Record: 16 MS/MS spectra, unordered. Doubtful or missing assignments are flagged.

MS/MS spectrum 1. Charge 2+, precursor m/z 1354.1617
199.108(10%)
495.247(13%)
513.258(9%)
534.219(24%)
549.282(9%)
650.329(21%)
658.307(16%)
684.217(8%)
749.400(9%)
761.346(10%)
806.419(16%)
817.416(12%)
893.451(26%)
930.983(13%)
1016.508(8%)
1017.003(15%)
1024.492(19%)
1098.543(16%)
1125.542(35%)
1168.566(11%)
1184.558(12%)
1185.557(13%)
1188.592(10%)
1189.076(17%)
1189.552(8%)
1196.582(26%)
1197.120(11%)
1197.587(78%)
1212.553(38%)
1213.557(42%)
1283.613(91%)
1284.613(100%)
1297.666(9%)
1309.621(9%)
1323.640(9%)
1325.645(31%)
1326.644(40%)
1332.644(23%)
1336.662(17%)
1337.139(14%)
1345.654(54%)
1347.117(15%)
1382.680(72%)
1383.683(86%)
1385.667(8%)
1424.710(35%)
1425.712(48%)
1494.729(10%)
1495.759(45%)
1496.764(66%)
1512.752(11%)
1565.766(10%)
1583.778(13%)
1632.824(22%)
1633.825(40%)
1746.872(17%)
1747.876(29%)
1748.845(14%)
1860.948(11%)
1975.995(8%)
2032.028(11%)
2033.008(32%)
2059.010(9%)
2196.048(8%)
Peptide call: no peptide assigned

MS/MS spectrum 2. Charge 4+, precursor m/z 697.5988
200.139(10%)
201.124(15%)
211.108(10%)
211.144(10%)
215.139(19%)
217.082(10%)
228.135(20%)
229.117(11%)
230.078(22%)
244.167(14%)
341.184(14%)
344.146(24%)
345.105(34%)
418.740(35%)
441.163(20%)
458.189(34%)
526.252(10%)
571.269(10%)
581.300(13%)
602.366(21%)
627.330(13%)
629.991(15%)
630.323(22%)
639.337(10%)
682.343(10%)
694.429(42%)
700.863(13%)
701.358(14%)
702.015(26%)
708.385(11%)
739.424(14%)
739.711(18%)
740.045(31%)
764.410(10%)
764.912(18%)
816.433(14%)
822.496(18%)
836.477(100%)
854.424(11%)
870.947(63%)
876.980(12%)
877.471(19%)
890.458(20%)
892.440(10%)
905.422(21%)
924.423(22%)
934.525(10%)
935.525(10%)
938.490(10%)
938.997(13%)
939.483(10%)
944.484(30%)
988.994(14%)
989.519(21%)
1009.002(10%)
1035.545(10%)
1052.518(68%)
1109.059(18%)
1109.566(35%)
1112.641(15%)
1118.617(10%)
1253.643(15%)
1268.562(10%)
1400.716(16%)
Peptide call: INDDLISEFPDKFGSC(pam)VPHTTRPK
Match probability: 0.70
Annotation: 200.14 = a2; 201.12 = internal-IS; 211.11 = b2-NH3; 217.08 = internal-SE; 228.14 = b2; 229.12 = internal-DL; 230.08 = internal-ND; 244.17 = y2; 341.18 = internal-PDK; 344.15 = internal-DDL; 345.11 = internal-NDD; 418.74 = y7(2+); 441.16 = b4-NH3; 458.19 = b4; 571.27 = b5; 602.37 = y5; 627.33 = y11(2+); 629.99 = y16(3+); 630.32 = y16(3+) isotope; 700.86 = y12(2+); 701.36 = y12(2+) isotope; 702.02 = y18(3+); 739.42 = y6; 739.71 = y19(3+); 740.05 = y19(3+) isotope; 764.91 = y13(2+); 836.48 = y7; 870.95 = y15(2+); 944.48 = y16(2+); 1009.00 = y17(2+); 1052.52 = y18(2+); 1109.06 = y19(2+); 1109.57 = y19(2+) isotope; 1253.64 = y11; 1400.72 = y12

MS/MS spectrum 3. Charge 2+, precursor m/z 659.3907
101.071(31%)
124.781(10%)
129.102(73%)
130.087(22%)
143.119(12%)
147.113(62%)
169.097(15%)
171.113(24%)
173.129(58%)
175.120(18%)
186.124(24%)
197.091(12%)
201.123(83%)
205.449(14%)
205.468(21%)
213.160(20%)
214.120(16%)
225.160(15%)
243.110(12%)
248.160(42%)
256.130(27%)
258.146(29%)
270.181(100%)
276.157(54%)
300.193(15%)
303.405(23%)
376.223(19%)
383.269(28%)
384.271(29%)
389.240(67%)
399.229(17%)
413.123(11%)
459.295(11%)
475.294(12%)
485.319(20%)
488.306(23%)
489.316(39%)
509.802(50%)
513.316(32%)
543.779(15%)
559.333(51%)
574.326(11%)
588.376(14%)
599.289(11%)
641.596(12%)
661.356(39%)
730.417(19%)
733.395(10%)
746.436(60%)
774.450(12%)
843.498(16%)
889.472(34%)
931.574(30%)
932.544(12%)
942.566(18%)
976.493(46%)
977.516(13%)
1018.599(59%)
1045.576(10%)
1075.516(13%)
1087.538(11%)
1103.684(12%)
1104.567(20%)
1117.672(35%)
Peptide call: SLVSK(cam)GTLVQTK
Match probability: 0.75
Annotation: 101.07 = imm(Q); 129.10 = y1-H2O; 130.09 = y1-NH3; 147.11 = y1; 173.13 = a2; 201.12 = b2; 248.16 = y2; 300.19 = b3; 376.22 = y3; 475.29 = y4; 509.80 = y9(2+); 559.33 = y10(2+); 588.38 = y5; 730.42 = b7; 746.44 = y7; 843.50 = b8; 931.57 = y8; 942.57 = b9; 1018.60 = y9; 1117.67 = y10

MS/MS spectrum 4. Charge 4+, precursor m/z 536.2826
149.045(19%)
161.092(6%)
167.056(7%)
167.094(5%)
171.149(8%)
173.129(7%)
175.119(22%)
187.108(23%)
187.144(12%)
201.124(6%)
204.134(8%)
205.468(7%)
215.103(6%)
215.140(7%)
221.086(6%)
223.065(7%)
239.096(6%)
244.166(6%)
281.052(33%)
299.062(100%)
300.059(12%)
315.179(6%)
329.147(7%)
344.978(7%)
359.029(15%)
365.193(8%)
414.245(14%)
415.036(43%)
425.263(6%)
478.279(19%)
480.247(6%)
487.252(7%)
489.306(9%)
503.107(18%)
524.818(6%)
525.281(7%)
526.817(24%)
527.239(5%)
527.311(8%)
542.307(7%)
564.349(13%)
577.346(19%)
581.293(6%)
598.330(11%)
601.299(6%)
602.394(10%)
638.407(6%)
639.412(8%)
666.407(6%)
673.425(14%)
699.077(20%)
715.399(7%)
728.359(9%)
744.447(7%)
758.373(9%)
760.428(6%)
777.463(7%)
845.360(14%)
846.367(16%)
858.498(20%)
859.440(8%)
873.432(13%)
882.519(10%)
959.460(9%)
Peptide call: (cam)-HGLLVPNNTTDQELQHIR
Match probability: 0.25
Other contenders: H(cam)GLLVPNNTTDQELQHIR - 0.15
Annotation for the leading candidate: 167.09 = a1; 175.12 = y1; 365.19 = b3; 425.26 = y3; 478.28 = b4; 577.35 = b5; 601.30 = b11-H2O(2+); 666.41 = y5

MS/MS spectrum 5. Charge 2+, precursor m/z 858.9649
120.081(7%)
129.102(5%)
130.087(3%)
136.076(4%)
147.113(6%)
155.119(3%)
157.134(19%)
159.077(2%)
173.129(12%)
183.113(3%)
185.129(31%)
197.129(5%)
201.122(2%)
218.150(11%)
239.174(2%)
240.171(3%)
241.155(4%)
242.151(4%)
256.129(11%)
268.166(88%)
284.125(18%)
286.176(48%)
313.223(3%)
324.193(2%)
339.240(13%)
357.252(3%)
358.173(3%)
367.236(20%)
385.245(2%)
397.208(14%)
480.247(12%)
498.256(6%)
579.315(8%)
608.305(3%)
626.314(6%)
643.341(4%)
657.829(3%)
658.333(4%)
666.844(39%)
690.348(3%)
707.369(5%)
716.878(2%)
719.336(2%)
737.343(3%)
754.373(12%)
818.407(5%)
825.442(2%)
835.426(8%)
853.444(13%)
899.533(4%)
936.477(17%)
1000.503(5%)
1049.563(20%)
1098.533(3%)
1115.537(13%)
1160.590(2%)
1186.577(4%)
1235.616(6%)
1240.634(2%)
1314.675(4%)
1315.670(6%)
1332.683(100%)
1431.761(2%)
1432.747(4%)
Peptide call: ALTVPE(cam)LTQQVFDAK
Match probability: 0.90
Protein match: Tubulin beta chain (TUBB, P07437)
Location: 283-297
Annotation: 120.08 = imm(F); 129.10 = y1-H2O; 130.09 = y1-NH3; 147.11 = y1; 157.13 = a2; 185.13 = b2; 197.13 = internal-VP; 201.12 = y2-NH3; 218.15 = y2; 256.13 = internal-PE(cam)-CO; 268.17 = b3-H2O; 284.13 = internal-PE(cam); 286.18 = b3; 357.25 = a4; 358.17 = internal-TQQ; 367.24 = b4-H2O; 385.25 = b4; 397.21 = internal-PE(cam)L; 480.25 = y4; 498.26 = internal-PE(cam)LT; 579.32 = y5; 626.31 = internal-PE(cam)LTQ; 658.33 = y11-NH3(2+); 666.84 = y11(2+); 690.35 = y6-NH3; 707.37 = y6; 754.37 = internal-PE(cam)LTQQ; 818.41 = y7-NH3; 835.43 = y7; 936.48 = y8; 1049.56 = y9; 1235.62 = y10; 1314.68 = y11-H2O; 1315.67 = y11-H2O isotope; 1332.68 = y11; 1431.76 = y12

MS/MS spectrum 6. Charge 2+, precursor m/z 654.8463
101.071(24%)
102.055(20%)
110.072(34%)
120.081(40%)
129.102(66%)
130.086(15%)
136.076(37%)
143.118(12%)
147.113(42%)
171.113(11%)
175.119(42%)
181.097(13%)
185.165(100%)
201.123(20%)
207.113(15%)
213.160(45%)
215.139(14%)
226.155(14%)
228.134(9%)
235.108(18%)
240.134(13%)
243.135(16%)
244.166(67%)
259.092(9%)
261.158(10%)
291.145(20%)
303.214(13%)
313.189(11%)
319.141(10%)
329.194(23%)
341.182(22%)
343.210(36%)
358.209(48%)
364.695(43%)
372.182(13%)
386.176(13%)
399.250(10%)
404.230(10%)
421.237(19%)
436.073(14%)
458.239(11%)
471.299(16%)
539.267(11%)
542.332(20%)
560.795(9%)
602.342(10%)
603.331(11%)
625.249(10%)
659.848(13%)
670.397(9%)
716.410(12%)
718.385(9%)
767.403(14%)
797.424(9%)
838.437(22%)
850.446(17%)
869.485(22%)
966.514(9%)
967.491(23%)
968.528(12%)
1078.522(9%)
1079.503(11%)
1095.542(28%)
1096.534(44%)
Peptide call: VLEEAN(-nh3)QAINPK
Match probability: 0.70
Other contenders: VLEEANQ(-nh3)AINPK - 0.05
Annotation for the leading candidate: 101.07 = imm(Q); 102.06 = imm(E); 129.10 = y1-H2O; 130.09 = y1-NH3; 147.11 = y1; 185.17 = a2; 213.16 = b2; 226.16 = y2-H2O; 244.17 = y2; 313.19 = internal-QAI; 341.18 = y3-NH3; 358.21 = y3; 471.30 = y4; 542.33 = y5; 670.40 = y6; 767.40 = y7; 838.44 = y8; 967.49 = y9; 1078.52 = y10-H2O; 1079.50 = y10-NH3; 1096.53 = y10

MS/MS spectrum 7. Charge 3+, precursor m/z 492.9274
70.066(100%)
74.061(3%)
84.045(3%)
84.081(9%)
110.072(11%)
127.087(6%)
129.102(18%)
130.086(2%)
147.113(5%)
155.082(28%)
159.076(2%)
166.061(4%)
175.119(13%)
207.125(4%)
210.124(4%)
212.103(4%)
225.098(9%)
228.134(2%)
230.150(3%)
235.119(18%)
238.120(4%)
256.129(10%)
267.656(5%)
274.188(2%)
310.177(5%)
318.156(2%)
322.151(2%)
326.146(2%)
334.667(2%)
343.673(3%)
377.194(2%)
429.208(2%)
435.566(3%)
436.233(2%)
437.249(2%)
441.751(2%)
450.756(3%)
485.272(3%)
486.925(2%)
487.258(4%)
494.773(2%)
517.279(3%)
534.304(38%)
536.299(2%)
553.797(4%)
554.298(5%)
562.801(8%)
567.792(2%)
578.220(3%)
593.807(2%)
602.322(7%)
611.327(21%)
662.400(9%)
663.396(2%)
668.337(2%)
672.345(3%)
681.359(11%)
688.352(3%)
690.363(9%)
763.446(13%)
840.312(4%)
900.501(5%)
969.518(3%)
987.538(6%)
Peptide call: PGTPHSHTKPYVR
Match probability: 0.99
Protein match: Large ribosomal subunit protein eL18 (RPL18, Q07020)
Location: 156-168
Annotation: 70.07 = imm(P); 74.06 = imm(T); 84.08 = imm(K-NH3); 110.07 = imm(H); 127.09 = a2; 155.08 = b2; 159.08 = internal-GT; 175.12 = y1; 207.13 = internal-PH-CO; 225.10 = internal-HS; 228.13 = a3; 230.15 = internal-TK; 235.12 = internal-PH; 238.12 = b3-H2O; 256.13 = b3; 267.66 = y4(2+); 274.19 = y2; 322.15 = internal-PHS; 326.15 = internal-SHT; 437.25 = y3; 441.75 = y7-H2O(2+); 450.76 = y7(2+); 485.27 = y8-H2O(2+); 486.93 = p-H2O(3+); 487.26 = p-NH3(3+); 517.28 = y4-NH3; 534.30 = y4; 553.80 = y9-H2O(2+); 554.30 = y9-H2O(2+) isotope; 562.80 = y9(2+); 602.32 = y10-H2O(2+); 611.33 = y10(2+); 662.40 = y5; 681.36 = y12-H2O(2+); 688.35 = internal-PHSHTK; 690.36 = y12(2+); 763.45 = y6; 900.50 = y7; 969.52 = y8-H2O; 987.54 = y8

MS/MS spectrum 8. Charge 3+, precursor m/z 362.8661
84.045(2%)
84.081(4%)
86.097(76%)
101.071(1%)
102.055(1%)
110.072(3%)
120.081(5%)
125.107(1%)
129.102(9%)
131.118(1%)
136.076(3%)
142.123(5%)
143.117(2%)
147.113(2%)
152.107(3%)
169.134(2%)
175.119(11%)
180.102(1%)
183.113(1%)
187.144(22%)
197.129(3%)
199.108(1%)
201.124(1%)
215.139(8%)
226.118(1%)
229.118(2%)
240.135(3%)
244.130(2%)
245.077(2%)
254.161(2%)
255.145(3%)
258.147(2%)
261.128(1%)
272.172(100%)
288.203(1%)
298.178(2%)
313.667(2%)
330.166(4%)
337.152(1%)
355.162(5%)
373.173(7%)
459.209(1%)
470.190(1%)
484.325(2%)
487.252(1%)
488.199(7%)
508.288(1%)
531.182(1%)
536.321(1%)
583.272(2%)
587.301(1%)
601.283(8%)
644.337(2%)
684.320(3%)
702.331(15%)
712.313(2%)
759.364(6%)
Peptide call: LTLDEKDPR
Match probability: 0.99
Protein match: Small ribosomal subunit protein uS4 (RPS9, P46781)
Location: 61-69
Annotation: 84.05 = imm(E-H2O); 84.08 = imm(K-NH3); 86.10 = imm(L/I); 102.06 = imm(E); 175.12 = y1; 187.14 = a2; 197.13 = b2-H2O; 201.12 = internal-LD-CO; 215.14 = b2; 229.12 = internal-LD; 240.14 = internal-EK-H2O; 244.13 = internal-KD; 245.08 = internal-DE; 254.16 = y2-H2O; 255.15 = y2-NH3; 258.15 = internal-EK; 272.17 = y2; 313.67 = y5-H2O(2+); 330.17 = internal-TLD; 355.16 = internal-DEK-H2O; 373.17 = internal-DEK; 459.21 = internal-TLDE; 487.25 = y8(2+); 488.20 = internal-DEKD; 644.34 = y5; 759.36 = y6

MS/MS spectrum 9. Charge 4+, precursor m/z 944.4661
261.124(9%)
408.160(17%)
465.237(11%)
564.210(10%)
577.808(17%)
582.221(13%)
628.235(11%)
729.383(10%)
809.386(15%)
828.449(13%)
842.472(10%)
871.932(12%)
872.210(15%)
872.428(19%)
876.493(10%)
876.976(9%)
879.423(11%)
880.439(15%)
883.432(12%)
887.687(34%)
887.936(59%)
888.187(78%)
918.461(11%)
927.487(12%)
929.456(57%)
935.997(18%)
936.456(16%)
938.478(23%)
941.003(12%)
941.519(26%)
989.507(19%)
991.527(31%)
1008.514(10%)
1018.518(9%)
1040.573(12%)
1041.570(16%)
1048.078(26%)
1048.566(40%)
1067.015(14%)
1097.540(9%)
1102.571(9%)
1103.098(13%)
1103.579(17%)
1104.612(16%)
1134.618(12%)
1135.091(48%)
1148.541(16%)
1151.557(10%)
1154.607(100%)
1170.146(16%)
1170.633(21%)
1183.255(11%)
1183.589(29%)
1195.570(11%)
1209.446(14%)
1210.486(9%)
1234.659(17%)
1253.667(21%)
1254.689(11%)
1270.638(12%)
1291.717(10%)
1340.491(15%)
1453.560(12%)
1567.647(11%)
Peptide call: INPYM(ox)SSPC(triox)HIEMILTEKEQIVPKPEEEVAQK
Match probability: 0.30
Annotation: 408.16 = internal-PYM(ox); 465.24 = y8(2+); 577.81 = y10(2+); 876.49 = y15(2+); 887.69 = y30(4+); 887.94 = y30(4+) isotope; 888.19 = y30(4+) 2nd isotope; 929.46 = y8; 941.00 = y16(2+); 989.51 = y25(3+); 991.53 = y17(2+); 1018.52 = y26(3+); 1048.08 = y18(2+); 1104.61 = y19(2+); 1154.61 = y10; 1170.15 = y20(2+); 1183.26 = y30(3+); 1183.59 = y30(3+) isotope; 1234.66 = y21(2+); 1253.67 = y11; 1567.65 = b13

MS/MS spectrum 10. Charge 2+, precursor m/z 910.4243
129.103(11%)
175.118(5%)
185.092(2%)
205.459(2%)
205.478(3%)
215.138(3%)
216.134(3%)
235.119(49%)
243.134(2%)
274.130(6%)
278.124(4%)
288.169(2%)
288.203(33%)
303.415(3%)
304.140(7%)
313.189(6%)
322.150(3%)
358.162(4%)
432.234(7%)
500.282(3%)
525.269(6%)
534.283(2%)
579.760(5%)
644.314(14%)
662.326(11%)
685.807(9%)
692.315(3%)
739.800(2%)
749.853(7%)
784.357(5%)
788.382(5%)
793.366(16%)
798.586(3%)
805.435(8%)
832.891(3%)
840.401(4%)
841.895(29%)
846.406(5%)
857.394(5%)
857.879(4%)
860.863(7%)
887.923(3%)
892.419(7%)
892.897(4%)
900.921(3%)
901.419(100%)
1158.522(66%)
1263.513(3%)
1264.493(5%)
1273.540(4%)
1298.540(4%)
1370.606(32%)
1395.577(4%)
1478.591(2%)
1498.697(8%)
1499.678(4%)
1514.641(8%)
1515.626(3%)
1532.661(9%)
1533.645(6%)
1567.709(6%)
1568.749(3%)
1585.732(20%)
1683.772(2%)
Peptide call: HPSKPDPSGEC(pam)NPDLR
Match probability: 0.70
Annotation: 175.12 = y1; 185.09 = internal-PS; 216.13 = internal-SK; 235.12 = b2; 288.20 = y2; 304.14 = b3-H2O; 313.19 = internal-PSK; 322.15 = b3; 432.23 = b4-H2O; 500.28 = y4; 525.27 = internal-PSKPD; 579.76 = y10(2+); 644.31 = b6-H2O; 662.33 = b6; 685.81 = y12(2+); 749.85 = y13(2+); 784.36 = y14-H2O(2+); 788.38 = y6; 793.37 = y14(2+); 832.89 = y15-H2O(2+); 841.90 = y15(2+); 846.41 = b8; 901.42 = p-H2O(2+); 1158.52 = y10; 1273.54 = y11; 1370.61 = y12; 1498.70 = y13; 1514.64 = b14-H2O; 1515.63 = b14-NH3; 1532.66 = b14; 1567.71 = y14-H2O; 1585.73 = y14

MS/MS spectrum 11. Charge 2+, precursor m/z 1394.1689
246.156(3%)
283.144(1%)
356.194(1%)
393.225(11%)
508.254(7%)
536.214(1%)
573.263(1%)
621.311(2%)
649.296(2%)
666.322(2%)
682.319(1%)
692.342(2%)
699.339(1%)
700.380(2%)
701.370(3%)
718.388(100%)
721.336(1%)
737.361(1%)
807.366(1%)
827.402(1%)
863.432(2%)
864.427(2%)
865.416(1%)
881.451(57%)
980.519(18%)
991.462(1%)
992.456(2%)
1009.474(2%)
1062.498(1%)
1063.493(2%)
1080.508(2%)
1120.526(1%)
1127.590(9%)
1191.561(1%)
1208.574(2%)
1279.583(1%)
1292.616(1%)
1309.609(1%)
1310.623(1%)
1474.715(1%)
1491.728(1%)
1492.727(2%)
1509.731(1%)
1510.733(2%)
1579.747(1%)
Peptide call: YFAGNLASGGAAGATSLC(triox)FVYPLDFAR
Match probability: 0.90
Annotation: 246.16 = y2; 283.14 = a2; 356.19 = internal-AGNL; 393.23 = y3; 508.25 = y4; 536.21 = b5-NH3; 649.30 = b6-NH3; 666.32 = b6; 700.38 = y6-H2O; 718.39 = y6; 737.36 = b7; 807.37 = b8-NH3; 864.43 = y7-NH3; 881.45 = y7; 980.52 = y8; 991.46 = b11-H2O; 992.46 = b11-NH3; 1009.47 = b11; 1062.50 = b12-H2O; 1063.49 = b12-NH3; 1080.51 = b12; 1127.59 = y9; 1208.57 = b14; 1309.61 = b15; 1491.73 = b17-H2O; 1492.73 = b17-H2O isotope; 1509.73 = b17; 1510.73 = b17 isotope; 1579.75 = y13

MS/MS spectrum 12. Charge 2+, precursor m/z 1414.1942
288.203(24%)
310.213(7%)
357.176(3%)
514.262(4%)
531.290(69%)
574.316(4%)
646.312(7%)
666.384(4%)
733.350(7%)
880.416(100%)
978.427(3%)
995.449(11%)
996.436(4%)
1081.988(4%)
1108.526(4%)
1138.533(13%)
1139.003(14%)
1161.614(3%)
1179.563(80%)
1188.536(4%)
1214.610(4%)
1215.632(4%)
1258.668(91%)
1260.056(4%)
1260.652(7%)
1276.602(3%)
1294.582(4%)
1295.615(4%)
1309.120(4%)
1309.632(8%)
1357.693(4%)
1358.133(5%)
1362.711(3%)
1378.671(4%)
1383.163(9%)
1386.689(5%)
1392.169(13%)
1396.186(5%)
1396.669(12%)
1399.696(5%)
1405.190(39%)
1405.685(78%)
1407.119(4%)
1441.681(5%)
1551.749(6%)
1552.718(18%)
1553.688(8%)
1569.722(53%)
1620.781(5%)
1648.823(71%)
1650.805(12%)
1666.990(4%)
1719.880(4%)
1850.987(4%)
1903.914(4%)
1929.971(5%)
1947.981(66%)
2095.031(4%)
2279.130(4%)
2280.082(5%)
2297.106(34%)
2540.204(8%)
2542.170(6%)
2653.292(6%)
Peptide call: unidentified

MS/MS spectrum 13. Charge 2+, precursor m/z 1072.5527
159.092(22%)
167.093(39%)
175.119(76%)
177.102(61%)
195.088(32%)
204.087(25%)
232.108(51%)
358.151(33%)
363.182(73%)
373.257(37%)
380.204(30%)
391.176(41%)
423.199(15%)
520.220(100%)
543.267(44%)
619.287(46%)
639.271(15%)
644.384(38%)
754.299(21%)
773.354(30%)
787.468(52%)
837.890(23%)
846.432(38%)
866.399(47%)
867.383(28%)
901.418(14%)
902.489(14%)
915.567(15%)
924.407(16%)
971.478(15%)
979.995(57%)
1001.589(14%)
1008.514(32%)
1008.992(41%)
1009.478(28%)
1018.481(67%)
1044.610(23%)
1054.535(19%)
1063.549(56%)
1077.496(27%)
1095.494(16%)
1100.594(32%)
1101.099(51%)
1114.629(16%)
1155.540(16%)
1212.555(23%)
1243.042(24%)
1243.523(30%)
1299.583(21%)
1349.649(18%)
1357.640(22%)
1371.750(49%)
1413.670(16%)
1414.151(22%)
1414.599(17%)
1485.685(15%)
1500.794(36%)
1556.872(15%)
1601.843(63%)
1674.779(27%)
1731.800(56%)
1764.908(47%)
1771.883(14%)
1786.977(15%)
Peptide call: GHYTEGAE(cam)LVDSVLDVVRK
Match probability: 0.25
Other contenders: GHYTEGAELVD(cam)SVLDVVRK - 0.10
Annotation for the leading candidate: 167.09 = a2; 195.09 = b2; 358.15 = b3; 915.57 = y8; 1063.55 = p-H2O(2+); 1556.87 = y14; 1786.98 = y16

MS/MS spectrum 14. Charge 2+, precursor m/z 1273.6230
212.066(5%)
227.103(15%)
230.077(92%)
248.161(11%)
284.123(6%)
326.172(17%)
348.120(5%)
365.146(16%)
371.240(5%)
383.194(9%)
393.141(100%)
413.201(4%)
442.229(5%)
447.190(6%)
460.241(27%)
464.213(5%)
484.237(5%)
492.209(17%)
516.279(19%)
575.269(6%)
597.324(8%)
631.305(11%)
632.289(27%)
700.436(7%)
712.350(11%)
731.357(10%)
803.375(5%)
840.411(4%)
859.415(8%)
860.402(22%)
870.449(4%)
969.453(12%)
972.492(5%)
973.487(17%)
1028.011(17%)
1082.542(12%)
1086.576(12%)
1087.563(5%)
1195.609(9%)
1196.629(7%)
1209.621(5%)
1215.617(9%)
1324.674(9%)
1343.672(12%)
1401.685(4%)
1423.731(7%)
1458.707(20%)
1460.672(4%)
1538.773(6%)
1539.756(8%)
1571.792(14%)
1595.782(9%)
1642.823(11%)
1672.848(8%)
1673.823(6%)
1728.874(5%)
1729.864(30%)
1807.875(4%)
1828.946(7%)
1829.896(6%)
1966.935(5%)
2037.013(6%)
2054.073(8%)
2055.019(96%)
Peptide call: DNYVPEVSALDQEIIEVD(cam)PDTK
Match probability: 0.70
Annotation: 212.07 = b2-H2O; 227.10 = internal-PE; 230.08 = b2; 248.16 = y2; 326.17 = internal-VPE; 365.15 = a3; 393.14 = b3; 442.23 = y4-H2O; 460.24 = y4; 464.21 = a4; 492.21 = b4; 597.32 = internal-PEVSAL; 632.29 = y5; 731.36 = y6; 860.40 = y7; 973.49 = y8; 1028.01 = y18(2+); 1086.58 = y9; 1215.62 = y10; 1343.67 = y11; 1458.71 = y12; 1460.67 = b13; 1571.79 = y13; 1642.82 = y14; 1729.86 = y15; 1828.95 = y16; 2037.01 = y18-H2O; 2055.02 = y18

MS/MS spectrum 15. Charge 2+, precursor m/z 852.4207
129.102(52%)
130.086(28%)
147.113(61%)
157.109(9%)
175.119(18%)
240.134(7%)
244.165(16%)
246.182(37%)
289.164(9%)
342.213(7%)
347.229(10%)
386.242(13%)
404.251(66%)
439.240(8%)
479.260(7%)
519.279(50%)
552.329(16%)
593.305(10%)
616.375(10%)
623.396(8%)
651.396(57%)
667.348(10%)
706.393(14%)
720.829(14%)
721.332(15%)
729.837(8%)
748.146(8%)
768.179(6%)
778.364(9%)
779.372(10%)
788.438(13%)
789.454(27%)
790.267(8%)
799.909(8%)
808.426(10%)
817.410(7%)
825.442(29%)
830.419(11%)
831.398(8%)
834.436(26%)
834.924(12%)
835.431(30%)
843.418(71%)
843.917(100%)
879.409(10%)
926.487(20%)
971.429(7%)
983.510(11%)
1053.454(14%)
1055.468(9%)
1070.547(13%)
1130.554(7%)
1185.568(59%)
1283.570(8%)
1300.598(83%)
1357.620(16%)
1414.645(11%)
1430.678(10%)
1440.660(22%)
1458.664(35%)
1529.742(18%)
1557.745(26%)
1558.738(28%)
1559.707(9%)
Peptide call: RGPQLVC(pam)TGSDDGTVK
Match probability: 0.90
Protein match: U5 small nuclear ribonucleoprotein 40 kDa protein (SNRNP40, Q96DI7)
Location: 162-177
Annotation: 129.10 = y1-H2O; 130.09 = y1-NH3; 147.11 = y1; 246.18 = y2; 347.23 = y3; 386.24 = y4-H2O; 404.25 = y4; 439.24 = b4; 519.28 = y5; 552.33 = b5; 623.40 = a6; 651.40 = b6; 720.83 = b14-H2O(2+); 721.33 = y7; 729.84 = b14(2+); 778.36 = y8; 779.37 = b15(2+); 825.44 = b7; 843.42 = p-H2O(2+); 843.92 = p-NH3(2+); 879.41 = y9; 926.49 = b8; 983.51 = b9; 1053.45 = y10; 1070.55 = b10; 1185.57 = b11; 1283.57 = b12-NH3; 1300.60 = b12; 1357.62 = b13; 1430.68 = a14; 1440.66 = b14-H2O; 1458.66 = b14; 1529.74 = y15-H2O; 1557.75 = b15; 1558.74 = b15 isotope

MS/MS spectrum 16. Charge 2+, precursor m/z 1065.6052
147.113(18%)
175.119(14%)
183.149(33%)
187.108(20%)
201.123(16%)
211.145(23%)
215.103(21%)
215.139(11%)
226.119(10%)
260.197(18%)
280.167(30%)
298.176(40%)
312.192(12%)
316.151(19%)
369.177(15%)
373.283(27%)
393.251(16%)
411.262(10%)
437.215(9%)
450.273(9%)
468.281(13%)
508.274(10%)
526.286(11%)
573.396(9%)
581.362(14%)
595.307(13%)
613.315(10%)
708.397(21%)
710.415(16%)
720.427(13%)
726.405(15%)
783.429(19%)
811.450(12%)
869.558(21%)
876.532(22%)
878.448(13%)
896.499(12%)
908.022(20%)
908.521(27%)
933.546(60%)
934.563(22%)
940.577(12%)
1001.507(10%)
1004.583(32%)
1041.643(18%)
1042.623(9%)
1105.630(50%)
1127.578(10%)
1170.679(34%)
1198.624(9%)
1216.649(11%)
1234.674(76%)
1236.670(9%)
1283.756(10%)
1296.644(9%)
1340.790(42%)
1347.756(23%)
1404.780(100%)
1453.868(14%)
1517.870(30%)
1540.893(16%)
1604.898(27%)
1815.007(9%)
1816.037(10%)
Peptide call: DVTPLSLGIETAGGVM(ox)TVLIK
Match probability: 0.90
Protein match: Heat shock cognate 71 kDa protein (HSPA8, P11142)
Location: 395-415
Annotation: 147.11 = y1; 183.15 = internal-PL-CO; 187.11 = a2; 201.12 = internal-VT; 211.15 = internal-PL; 215.10 = b2; 260.20 = y2; 280.17 = internal-VTP-H2O; 298.18 = internal-VTP; 312.19 = internal-TPL; 316.15 = b3; 373.28 = y3; 411.26 = internal-VTPL; 468.28 = internal-PLSLG; 508.27 = b5-H2O; 526.29 = b5; 573.40 = y5; 595.31 = b6-H2O; 613.32 = b6; 708.40 = b7-H2O; 720.43 = y6; 726.41 = b7; 783.43 = b8; 876.53 = y8; 908.02 = y18(2+); 908.52 = y18(2+) isotope; 933.55 = y9; 1004.58 = y10; 1105.63 = y11; 1170.68 = y12-CH4SO; 1234.67 = y12; 1283.76 = y13-CH4SO; 1340.79 = y14-CH4SO; 1347.76 = y13; 1404.78 = y14; 1453.87 = y15-CH4SO; 1517.87 = y15; 1540.89 = y16-CH4SO; 1604.90 = y16

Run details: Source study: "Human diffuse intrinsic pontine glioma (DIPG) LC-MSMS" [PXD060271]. Organism: Homo sapiens. The study examines how H3.3K27M oncohistones drive CREB5/ID1 expression to sustain stem-like states in diffuse intrinsic pontine glioma (DIPG) cells, and how CREB5 works with the chromatin remodeler BRG1. This dataset is an anti-Flag immunoprecipitation mass spectrometry experiment in DIPG cells, comparing a Flag-tagged bait with an empty vector control. Recorded for this sample: material: cells; extract: anti-Flag immunoprecipitation. The protein sample was treated with trypsin for digestion. Recorded with HCD fragmentation (instrument: Q Exactive HF).